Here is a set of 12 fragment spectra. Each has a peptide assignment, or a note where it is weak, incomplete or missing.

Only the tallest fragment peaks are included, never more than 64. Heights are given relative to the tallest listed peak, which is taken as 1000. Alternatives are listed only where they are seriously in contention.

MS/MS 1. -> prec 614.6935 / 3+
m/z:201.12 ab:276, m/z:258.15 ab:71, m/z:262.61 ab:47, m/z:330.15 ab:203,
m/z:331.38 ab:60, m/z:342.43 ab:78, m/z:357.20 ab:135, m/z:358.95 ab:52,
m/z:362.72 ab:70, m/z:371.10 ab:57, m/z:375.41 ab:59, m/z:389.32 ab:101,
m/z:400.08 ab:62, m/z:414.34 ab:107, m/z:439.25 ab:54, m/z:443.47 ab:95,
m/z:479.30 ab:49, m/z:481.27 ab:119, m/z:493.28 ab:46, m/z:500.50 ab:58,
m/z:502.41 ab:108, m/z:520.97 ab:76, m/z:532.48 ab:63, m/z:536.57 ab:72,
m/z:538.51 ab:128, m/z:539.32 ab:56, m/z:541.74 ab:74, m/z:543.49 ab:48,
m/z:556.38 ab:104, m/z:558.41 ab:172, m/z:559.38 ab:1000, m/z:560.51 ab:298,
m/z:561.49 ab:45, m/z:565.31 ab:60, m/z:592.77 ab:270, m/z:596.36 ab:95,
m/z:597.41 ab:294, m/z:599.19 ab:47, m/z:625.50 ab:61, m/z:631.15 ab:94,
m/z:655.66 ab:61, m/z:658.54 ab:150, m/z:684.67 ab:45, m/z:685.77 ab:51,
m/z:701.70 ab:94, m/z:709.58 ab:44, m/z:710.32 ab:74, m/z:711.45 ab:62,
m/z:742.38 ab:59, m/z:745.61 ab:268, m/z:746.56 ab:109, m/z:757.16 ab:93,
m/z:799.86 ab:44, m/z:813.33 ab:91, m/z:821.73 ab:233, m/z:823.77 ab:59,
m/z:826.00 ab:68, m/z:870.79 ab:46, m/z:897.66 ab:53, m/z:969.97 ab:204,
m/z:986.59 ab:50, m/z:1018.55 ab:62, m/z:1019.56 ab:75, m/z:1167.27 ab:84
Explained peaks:
* 389.32 = y3+
* 502.41 = y4+
* 559.38 = y5+
* 658.54 = y6+
* 745.61 = y7+
* 986.59 = y9+
* 757.16 = y14++
* 821.73 = y15++
* 201.12 = b2+
* 330.15 = b3+
* 443.47 = b4+
* 556.38 = b5+
* 684.67 = b6+
* 592.77 = b11++
* 538.51 = b5-H2O+
* 539.32 = b5-H2O+ 13C
* 560.51 = y5+ 13C
* 746.56 = y7+ 13C
Candidate peptides: {"TVELIKGN[+0.9840]LQSVGLTLR": "90%"}
PTMs: deamidation on N8
Share of listed intensity explained: 50%
Bonds covered: 11 of 16
Source protein: PDZ domain-containing protein 8 (Pdzd8, B9EJ80)
Species: Mus musculus
Order not shown by the fragments: T1-V2, G7-N8, L9-Q10, T15-R17

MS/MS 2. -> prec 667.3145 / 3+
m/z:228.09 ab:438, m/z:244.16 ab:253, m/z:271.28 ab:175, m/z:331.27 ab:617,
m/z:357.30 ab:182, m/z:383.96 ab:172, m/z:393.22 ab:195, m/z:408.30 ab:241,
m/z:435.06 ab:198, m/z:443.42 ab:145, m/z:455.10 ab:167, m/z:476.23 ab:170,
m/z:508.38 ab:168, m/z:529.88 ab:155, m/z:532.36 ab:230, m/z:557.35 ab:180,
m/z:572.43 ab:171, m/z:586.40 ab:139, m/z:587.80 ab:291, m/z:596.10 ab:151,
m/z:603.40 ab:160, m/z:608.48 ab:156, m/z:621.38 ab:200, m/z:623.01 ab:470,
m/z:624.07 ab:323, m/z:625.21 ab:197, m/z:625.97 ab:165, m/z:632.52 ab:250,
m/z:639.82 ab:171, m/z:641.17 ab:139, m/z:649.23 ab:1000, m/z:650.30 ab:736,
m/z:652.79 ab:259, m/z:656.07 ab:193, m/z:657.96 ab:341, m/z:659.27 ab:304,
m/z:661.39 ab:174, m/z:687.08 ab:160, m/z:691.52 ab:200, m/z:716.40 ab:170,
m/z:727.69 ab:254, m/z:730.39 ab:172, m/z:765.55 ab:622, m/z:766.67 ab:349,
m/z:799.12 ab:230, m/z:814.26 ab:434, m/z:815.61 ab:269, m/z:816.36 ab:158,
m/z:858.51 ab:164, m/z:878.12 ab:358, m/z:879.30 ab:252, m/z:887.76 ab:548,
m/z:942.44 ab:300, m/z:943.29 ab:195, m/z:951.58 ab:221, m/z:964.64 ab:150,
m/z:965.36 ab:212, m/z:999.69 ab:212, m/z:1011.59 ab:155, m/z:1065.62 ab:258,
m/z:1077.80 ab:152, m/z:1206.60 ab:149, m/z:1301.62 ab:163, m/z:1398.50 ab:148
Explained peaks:
* 435.06 = y3+
* 965.36 = y8+
* 765.55 = y12++ or y6+
Candidate peptides: {"LELNC[+57.0215]WSMSLDNTM[+15.9949]IR isolated at M+1": "90%"}
PTMs: carbamidomethylation on C5 and oxidation on M14
Share of listed intensity explained: 6%
Bonds covered: 2 of 15
Source protein: Midasin (Mdn1, A2ANY6)
Species: Mus musculus
Order not shown by the fragments: L1-M8, S9-T13, M14-R16

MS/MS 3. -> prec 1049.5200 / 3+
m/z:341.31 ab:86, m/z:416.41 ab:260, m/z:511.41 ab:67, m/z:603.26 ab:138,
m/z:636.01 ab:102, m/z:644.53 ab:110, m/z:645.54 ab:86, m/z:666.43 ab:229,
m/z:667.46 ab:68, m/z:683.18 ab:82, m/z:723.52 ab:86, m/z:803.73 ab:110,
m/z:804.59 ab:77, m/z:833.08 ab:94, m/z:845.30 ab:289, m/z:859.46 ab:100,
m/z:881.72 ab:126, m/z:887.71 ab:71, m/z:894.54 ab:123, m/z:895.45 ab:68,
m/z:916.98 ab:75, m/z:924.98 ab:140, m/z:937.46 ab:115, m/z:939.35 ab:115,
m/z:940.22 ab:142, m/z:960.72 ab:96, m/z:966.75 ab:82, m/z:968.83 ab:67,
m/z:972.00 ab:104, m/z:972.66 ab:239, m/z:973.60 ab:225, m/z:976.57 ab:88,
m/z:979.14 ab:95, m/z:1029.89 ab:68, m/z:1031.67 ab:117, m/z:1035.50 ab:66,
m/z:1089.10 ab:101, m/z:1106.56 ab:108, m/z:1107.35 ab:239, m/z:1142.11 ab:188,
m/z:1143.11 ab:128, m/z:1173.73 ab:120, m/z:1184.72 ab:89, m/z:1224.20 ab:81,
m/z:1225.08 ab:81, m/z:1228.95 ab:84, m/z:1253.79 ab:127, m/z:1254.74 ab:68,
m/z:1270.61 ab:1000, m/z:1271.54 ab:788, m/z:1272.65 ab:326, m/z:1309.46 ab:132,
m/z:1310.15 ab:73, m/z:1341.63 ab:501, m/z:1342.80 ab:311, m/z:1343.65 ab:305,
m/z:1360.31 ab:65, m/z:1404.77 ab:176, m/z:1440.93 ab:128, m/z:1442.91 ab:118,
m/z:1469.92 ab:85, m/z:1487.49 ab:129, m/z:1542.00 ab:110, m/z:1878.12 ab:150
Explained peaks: none made
Candidate peptides: unidentified

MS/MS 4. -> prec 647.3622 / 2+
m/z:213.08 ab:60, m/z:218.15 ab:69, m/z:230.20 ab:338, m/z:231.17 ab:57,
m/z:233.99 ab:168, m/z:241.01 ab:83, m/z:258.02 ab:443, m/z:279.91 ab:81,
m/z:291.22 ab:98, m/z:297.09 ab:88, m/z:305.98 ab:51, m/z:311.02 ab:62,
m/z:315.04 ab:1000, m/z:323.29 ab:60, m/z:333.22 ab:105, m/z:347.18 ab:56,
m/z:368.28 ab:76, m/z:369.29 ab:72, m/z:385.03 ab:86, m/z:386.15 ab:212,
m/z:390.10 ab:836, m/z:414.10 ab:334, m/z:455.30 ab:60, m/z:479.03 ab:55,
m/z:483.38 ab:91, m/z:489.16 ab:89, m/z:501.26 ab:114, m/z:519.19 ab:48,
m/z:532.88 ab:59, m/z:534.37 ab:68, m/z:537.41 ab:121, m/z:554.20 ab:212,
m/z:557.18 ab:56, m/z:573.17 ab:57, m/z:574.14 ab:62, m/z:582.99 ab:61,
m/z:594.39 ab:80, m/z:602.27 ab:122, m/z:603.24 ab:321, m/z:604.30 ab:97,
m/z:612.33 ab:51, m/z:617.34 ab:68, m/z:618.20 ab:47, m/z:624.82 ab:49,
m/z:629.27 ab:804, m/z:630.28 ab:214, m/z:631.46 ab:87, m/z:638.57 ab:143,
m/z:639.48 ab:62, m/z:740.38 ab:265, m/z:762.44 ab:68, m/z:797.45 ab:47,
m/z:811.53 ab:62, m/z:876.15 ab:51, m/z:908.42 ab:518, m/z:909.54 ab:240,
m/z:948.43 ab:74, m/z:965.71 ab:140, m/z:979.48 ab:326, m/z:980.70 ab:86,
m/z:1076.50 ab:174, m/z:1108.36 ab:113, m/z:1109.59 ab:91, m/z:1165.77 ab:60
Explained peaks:
* 218.15 = y2+
* 347.18 = y3+
* 740.38 = y7+
* 811.53 = y8+
* 908.42 = y9+
* 979.48 = y10+
* 315.04 = b2+
* 386.15 = b3+
* 554.20 = b5+
* 1076.50 = b10+
* 297.09 = b2-H2O+
* 638.57 = precursor-H2O++
* 909.54 = y9+ 13C
Candidate peptides: {"[+57.0215]-KEAPAPPKAEAK": "60%", "KE[+57.0215]APAPPKAEAK": "10%", "none of these": "30%"}

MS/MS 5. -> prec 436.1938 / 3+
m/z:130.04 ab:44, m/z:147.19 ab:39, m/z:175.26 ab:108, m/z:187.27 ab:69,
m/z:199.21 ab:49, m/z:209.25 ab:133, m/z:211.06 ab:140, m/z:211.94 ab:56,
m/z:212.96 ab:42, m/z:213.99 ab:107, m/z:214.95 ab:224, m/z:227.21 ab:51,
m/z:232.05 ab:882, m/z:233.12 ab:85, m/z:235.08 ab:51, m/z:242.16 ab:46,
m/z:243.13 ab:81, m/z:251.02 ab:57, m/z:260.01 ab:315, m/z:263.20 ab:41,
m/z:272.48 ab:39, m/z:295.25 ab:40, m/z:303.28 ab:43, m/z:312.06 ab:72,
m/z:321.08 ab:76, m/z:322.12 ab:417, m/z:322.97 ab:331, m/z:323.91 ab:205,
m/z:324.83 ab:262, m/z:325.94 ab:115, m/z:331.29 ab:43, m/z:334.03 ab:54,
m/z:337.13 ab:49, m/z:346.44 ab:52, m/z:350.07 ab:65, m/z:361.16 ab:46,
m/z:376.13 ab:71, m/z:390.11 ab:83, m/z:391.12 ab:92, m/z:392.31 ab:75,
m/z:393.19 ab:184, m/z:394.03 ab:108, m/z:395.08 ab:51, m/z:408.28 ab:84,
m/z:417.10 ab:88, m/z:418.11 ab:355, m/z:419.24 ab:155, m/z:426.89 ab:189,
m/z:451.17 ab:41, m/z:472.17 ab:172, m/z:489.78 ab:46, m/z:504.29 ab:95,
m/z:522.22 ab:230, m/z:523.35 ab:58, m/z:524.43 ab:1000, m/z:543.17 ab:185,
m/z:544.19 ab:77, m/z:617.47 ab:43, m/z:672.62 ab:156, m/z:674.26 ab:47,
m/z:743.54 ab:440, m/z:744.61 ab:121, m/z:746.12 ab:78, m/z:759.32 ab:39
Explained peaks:
* 175.26 = y1+
* 312.06 = y2+
* 472.17 = y3+
* 543.17 = y4+
* 393.19 = y6++
* 524.43 = y8++
* 260.01 = b2+
* 522.22 = b4+
* 418.11 = b7++
* 242.16 = b2-H2O+
* 504.29 = b4-H2O+
* 232.05 = a2+
* 523.35 = b4+ 13C
* 544.19 = y4+ 13C
Candidate peptides: {"C[+57.0215]VFDIEAC[+57.0215]HR": "99%"}
PTMs: carbamidomethylation on C1 and carbamidomethylation on C8
Share of listed intensity explained: 42%
Bonds covered: 6 of 9
Source protein: PDZ domain-containing protein 8 (Pdzd8, B9EJ80)
Species: Mus musculus
Order not shown by the fragments: C1-V2, F3-D4, I5-E6

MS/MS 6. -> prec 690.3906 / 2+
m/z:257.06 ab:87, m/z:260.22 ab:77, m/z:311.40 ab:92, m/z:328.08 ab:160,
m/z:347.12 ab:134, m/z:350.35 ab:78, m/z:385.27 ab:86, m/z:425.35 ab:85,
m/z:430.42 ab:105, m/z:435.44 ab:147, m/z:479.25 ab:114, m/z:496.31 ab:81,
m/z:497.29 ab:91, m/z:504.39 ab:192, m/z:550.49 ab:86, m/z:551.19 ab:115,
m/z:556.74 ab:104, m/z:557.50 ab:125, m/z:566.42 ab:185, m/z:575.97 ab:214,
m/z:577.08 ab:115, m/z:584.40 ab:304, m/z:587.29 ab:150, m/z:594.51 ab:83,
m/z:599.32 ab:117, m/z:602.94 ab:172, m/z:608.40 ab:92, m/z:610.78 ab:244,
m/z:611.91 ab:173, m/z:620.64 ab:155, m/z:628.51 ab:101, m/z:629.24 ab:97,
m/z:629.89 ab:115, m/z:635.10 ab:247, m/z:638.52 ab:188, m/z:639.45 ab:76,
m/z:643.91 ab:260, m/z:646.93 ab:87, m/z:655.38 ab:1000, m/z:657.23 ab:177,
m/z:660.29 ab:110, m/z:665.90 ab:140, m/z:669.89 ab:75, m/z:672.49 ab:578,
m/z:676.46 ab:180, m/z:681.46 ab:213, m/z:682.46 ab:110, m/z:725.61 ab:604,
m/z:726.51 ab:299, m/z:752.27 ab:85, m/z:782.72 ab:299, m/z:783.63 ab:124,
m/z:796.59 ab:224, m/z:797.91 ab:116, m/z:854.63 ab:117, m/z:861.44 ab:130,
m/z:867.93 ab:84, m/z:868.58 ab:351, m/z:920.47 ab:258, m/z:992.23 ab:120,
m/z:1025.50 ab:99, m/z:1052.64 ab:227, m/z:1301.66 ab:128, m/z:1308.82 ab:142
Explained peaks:
* 628.51 = y6+
* 725.61 = y7+
* 796.59 = y8+
* 257.06 = b3+
* 385.27 = b4+
* 584.40 = b6+
* 655.38 = b7+
* 920.47 = b10+
* 496.31 = b5-NH3+
* 566.42 = b6-H2O+
* 681.46 = precursor-H2O++
* 726.51 = y7+ 13C
Candidate peptides: {"[+57.0215]-AAGQKAAPPAKGQK": "60%", "none of these": "40%"}

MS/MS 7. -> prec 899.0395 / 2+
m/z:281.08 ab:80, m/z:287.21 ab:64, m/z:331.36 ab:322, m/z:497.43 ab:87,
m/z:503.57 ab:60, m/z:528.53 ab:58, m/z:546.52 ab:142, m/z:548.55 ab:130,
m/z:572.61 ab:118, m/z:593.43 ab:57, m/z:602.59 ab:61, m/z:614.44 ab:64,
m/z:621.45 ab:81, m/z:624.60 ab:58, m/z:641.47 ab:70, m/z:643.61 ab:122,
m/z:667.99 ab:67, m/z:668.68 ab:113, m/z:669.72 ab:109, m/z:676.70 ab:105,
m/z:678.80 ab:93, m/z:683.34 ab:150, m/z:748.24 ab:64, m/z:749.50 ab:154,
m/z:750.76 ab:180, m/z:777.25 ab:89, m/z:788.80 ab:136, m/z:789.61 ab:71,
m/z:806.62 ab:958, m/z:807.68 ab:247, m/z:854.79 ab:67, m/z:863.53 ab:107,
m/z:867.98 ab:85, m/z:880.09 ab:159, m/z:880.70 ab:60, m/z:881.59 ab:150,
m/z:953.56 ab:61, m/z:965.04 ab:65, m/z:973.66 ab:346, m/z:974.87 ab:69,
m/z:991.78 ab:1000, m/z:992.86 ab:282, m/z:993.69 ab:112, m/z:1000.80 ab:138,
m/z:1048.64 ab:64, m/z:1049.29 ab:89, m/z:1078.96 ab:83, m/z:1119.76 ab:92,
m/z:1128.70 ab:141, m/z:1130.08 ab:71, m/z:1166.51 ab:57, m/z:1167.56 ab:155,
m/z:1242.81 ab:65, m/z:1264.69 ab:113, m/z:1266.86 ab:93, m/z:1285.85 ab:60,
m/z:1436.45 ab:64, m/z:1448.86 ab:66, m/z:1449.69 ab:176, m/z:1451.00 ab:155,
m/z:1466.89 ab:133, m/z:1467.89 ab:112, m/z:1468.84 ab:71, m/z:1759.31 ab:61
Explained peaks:
* 331.36 = y3+
* 572.61 = y5+
* 991.78 = y9+
* 1128.70 = y10+
* 621.45 = y11++
* 806.62 = b7+
* 1000.80 = b9+
* 1466.89 = b13+
* 973.66 = y9-H2O+
* 788.80 = b7-H2O+
* 1448.86 = b13-H2O+
* 528.53 = a5+
* 807.68 = b7+ 13C
* 992.86 = y9+ 13C
* 1467.89 = b13+ 13C
Candidate peptides: {"[+57.0215]-KLISGIHPPPQKLPSK": "30%", "none of these": "70%"}

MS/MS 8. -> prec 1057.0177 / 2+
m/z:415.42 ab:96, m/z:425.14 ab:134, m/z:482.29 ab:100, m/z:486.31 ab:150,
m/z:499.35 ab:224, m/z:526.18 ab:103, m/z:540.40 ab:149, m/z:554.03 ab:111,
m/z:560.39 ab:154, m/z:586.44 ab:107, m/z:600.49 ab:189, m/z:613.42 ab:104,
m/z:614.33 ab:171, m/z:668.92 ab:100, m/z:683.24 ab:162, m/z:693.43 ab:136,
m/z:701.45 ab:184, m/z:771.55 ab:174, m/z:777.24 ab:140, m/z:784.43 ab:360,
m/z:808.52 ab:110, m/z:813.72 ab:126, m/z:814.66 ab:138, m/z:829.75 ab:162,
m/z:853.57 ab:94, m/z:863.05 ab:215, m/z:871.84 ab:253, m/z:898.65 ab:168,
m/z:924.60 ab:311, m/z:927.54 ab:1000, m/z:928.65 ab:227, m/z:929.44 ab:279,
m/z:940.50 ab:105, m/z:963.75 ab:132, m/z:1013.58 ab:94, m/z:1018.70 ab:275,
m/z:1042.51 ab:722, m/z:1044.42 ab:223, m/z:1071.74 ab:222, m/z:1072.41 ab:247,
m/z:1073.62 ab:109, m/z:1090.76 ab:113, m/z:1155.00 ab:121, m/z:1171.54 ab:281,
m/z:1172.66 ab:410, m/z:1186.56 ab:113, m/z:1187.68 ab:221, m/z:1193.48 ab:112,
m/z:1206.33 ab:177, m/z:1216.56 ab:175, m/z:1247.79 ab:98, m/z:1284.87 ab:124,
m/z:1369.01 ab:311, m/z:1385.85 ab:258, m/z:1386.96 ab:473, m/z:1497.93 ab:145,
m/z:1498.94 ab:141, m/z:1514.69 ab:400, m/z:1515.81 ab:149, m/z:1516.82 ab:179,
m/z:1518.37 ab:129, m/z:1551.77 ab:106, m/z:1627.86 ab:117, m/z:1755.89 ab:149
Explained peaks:
* 499.35 = y4+
* 614.33 = y5+
* 927.54 = y8+
* 1042.51 = y9+
* 1171.54 = y10+
* 586.44 = y10++
* 1284.87 = y11+
* 1385.85 = y12+
* 693.43 = y12++
* 1514.69 = y13+
* 1627.86 = y14+
* 486.31 = b5+
* 1071.74 = b10+
* 1186.56 = b11+
* 1386.96 = b13+
* 482.29 = y4-NH3+
* 924.60 = b9-H2O+
* 814.66 = y7+ or y14++
* 928.65 = y8+ 13C
* 1515.81 = y13+ 13C
Candidate peptides: {"AGIEDIETLEN[+0.9840]LSLDQHSK": "99%"}
PTMs: deamidation on N11
Share of listed intensity explained: 42%
Bonds covered: 10 of 18
Source protein: PDZ domain-containing protein 8 (Pdzd8, B9EJ80)
Species: Mus musculus
Order not shown by the fragments: A1-D5, L12-S13, Q16-K19

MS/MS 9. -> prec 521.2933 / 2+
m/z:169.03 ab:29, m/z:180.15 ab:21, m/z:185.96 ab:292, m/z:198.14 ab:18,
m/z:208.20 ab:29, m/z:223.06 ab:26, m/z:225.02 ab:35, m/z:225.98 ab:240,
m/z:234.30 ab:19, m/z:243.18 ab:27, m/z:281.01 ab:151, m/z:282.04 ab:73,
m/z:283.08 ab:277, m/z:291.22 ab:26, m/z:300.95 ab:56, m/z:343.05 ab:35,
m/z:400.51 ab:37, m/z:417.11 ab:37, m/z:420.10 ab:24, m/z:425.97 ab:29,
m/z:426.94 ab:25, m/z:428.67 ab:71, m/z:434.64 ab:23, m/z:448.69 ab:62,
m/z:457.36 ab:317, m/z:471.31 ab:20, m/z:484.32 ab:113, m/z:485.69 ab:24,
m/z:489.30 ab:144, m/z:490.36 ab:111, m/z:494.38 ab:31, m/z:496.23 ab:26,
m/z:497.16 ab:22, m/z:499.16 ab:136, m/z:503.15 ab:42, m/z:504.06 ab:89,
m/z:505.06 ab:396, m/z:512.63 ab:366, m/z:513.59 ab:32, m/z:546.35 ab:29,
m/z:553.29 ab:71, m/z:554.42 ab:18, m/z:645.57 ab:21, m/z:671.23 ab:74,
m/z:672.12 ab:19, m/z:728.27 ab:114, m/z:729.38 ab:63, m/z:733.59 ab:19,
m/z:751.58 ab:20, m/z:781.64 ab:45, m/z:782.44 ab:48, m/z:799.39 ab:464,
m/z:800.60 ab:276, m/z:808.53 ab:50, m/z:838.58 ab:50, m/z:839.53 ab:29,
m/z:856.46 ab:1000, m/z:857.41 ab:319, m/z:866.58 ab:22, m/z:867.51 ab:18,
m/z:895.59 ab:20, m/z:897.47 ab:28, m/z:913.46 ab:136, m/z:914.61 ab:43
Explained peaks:
* 291.22 = y3+
* 489.30 = y5+
* 799.39 = y8+
* 856.46 = y9+
* 428.67 = y9++
* 185.96 = b1+
* 243.18 = b2+
* 553.29 = b5+
* 808.53 = b8+
* 895.59 = b9+
* 782.44 = y8-NH3+
* 225.02 = b2-H2O+
* 225.98 = b2-NH3+
* 512.63 = precursor-H2O++
* 554.42 = b5+ 13C
* 857.41 = y9+ 13C
Candidate peptides: {"[+57.0215]-KGPGRPTGSK": "75%", "none of these": "25%"}

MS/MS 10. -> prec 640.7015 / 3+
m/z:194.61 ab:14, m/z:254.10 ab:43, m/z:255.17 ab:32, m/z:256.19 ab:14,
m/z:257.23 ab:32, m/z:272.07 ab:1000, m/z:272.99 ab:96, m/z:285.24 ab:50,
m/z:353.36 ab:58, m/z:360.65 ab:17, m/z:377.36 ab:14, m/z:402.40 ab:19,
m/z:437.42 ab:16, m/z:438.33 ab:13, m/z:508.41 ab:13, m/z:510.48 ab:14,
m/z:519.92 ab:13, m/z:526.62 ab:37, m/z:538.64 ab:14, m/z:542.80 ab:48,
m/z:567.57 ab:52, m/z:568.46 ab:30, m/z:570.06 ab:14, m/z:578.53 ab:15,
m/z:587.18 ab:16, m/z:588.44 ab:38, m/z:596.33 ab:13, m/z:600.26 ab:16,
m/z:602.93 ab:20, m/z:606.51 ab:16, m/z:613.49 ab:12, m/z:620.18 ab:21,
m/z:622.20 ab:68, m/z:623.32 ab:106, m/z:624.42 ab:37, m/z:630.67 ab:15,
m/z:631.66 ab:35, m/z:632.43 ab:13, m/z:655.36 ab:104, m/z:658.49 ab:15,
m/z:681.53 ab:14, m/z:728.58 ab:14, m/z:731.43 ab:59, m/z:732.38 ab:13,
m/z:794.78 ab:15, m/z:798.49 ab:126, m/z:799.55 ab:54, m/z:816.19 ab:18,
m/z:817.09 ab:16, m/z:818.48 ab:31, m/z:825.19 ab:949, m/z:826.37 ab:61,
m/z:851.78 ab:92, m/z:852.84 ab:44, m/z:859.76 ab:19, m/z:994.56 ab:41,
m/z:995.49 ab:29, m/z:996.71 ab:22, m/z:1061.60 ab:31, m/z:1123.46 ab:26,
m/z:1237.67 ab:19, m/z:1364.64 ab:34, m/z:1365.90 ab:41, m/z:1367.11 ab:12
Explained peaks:
* 272.07 = y2+
* 731.43 = y7+
* 818.48 = y15++
* 285.24 = b2+
* 655.36 = b5+
* 851.78 = b7+
* 1061.60 = b9+
* 825.19 = b15++
* 257.23 = a2+
* 732.38 = y7+ 13C
* 852.84 = b7+ 13C
Candidate peptides: {"[+57.0215]-NIKLEPVPLKGSSLDPR": "70%", "none of these": "30%"}

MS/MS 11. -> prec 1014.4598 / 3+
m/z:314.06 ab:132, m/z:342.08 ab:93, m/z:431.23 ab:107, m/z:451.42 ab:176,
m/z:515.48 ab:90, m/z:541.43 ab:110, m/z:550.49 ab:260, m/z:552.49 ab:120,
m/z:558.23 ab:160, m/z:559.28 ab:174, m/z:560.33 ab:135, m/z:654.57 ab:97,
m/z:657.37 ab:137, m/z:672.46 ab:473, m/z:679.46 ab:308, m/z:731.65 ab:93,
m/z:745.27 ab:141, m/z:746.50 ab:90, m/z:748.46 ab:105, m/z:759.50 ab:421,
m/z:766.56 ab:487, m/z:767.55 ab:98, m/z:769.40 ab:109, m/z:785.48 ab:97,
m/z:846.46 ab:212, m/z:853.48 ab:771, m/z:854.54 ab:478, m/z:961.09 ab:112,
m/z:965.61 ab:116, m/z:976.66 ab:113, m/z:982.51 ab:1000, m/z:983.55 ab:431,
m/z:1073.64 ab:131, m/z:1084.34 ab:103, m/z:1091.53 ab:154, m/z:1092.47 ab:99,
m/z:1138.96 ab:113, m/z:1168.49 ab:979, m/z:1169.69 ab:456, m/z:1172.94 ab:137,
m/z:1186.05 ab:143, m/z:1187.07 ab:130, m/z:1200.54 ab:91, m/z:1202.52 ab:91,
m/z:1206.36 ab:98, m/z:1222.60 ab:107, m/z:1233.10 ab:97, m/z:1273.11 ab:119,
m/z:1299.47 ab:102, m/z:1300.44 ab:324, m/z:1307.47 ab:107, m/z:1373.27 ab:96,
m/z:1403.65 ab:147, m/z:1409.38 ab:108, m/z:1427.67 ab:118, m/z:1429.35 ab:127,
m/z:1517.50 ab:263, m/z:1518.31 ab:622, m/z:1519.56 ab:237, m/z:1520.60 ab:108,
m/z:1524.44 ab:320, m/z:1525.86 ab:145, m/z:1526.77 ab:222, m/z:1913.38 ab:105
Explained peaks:
* 451.42 = y3+
* 550.49 = y4+
* 679.46 = y5+
* 766.56 = y6+
* 853.48 = y7+
* 982.51 = y8+
* 1168.49 = y9+
* 1427.67 = y11+
* 1524.44 = y12+
* 672.46 = b7+
* 769.40 = b8+
* 1200.54 = b12+
* 759.50 = b15++
* 1138.96 = b21++
* 748.46 = y6-H2O+
* 1299.47 = y10+ or y23-H2O++
* 767.55 = y6+ 13C
* 854.54 = y7+ 13C
* 983.55 = y8+ 13C
* 1169.69 = y9+ 13C
Candidate peptides: {"LPSESSAPTKDSSDDPQMWESSEVLYR": "99%"}
PTMs: none
Share of listed intensity explained: 53%
Bonds covered: 12 of 26
Source protein: PDZ domain-containing protein 8 (Pdzd8, B9EJ80)
Species: Mus musculus
Order not shown by the fragments: L1-A7, T9-S12, S13-D15, Q17-M18, L25-R27

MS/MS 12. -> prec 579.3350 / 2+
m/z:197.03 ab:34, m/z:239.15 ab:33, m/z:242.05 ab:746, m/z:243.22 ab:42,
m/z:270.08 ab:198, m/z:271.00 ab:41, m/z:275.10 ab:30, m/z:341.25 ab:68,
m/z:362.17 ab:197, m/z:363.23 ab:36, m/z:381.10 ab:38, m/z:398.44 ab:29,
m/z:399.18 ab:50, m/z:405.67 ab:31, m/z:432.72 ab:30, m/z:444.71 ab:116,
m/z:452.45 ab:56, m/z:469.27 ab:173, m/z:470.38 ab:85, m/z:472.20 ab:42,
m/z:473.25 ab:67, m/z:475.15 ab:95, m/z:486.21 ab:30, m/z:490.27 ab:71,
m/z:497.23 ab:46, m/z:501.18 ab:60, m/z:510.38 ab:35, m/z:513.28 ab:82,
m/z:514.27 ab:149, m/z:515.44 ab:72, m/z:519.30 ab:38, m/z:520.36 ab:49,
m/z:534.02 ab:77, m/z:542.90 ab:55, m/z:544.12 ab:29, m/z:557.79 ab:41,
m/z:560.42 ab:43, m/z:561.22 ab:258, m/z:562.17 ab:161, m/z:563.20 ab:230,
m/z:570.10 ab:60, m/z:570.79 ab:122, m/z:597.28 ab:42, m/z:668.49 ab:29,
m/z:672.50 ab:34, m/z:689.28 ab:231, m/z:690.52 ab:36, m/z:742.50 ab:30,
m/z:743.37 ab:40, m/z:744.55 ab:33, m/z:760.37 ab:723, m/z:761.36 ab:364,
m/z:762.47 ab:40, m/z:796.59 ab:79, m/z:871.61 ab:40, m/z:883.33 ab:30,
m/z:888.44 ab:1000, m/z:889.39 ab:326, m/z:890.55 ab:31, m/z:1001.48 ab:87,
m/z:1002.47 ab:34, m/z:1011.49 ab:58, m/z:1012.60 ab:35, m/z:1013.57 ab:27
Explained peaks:
* 275.10 = y2+
* 362.17 = y3+
* 490.27 = y4+
* 561.22 = y5+
* 689.28 = y6+
* 760.37 = y7+
* 888.44 = y8+
* 444.71 = y8++
* 1001.48 = y9+
* 270.08 = b2+
* 469.27 = b4+
* 597.28 = b5+
* 668.49 = b6+
* 1011.49 = b9+
* 472.20 = y4-H2O+
* 473.25 = y4-NH3+
* 743.37 = y7-NH3+
* 242.05 = a2+
* 363.23 = y3+ 13C
* 761.36 = y7+ 13C
* 889.39 = y8+ 13C
* 1002.47 = y9+ 13C
* 1012.60 = b9+ 13C
Candidate peptides: {"[+57.0215]-VLKAQAQSQK": "85%", "none of these": "15%"}
PTMs: carbamidomethylation on the N-terminus
Share of listed intensity explained: 67%
Bonds covered: 9 of 9
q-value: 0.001
Source protein: Large ribosomal subunit protein eL34 (Rpl34, Q9D1R9)
Species: Mus musculus
Order not shown by the fragments: none

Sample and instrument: Organism: Mus musculus. The study identifies proteins that bind PDZD8 in mouse Neuro2A cells. FLAG-PDZD8 complexes were purified with anti-FLAG antibody from cells stably expressing FLAG-PDZD8 or a control vector, and peptides found in the control were subtracted from those in the FLAG-PDZD8 pull-down. Digestion protease: trypsin. Mass spectrometer: LTQ Orbitrap. The fragment scans are low resolution (about ±0.5 m/z).